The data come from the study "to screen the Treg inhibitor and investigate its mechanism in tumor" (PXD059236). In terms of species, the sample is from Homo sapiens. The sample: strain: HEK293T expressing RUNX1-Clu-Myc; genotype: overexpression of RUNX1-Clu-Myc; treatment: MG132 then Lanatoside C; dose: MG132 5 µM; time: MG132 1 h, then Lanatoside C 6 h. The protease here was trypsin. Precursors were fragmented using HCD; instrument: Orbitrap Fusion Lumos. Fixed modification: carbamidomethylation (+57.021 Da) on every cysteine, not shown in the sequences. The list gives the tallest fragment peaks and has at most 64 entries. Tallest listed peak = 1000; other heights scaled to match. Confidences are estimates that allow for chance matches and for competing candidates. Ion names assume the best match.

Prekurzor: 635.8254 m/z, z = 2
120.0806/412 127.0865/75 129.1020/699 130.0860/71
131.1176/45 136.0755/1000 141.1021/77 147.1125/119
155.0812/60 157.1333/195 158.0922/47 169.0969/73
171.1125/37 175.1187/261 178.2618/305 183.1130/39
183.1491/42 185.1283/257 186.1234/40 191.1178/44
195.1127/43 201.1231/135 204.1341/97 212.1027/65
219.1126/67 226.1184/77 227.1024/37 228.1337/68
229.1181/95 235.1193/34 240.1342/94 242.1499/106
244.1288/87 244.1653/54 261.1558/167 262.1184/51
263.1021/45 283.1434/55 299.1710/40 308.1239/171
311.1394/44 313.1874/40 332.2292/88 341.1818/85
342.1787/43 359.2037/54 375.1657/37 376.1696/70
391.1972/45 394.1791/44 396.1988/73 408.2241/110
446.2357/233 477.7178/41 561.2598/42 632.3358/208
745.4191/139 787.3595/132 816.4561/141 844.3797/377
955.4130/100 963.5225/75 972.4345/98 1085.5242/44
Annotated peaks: y1 +K (147.11) | y2 +G (204.13) | y3 +K (332.23) | y6 +GNE (632.34) | y7 +L (745.42) | y8 +A (816.46) | y9 +F (963.52) | b3 +SGY (308.12) | y1-H2O (129.10) | y1-NH3 (130.09) | y2-H2O (186.12) | int(ALG) (242.15) | Imm-F (120.08) | Imm-Y (136.08)
Peptide matches: {"SGYFALGNEKGK": "99%"}
Mods: none; Molecular formula: C57H87N15O18; Monoisotopic mass: 1269.6354 Da; Precursor error: +0.7 ppm; Matched intensity: 43%; Bond coverage: 7 of 11; Source protein: U3 small nucleolar RNA-associated protein 18 homolog (UTP18, Q9Y5J1); Residues: 533-544; Measured neutral mass: 1269.636 Da
Probable second peptide in the scan: LAIQGPEDSPSR, 2+, precursor 635.33. Ions: y1 (175.12) | b2 (185.13) | y3 (359.20) | y4 (446.24) | y5 (561.26) | y7 (787.36) | y8 (844.38) | y9 (972.43) | y10 (1085.52)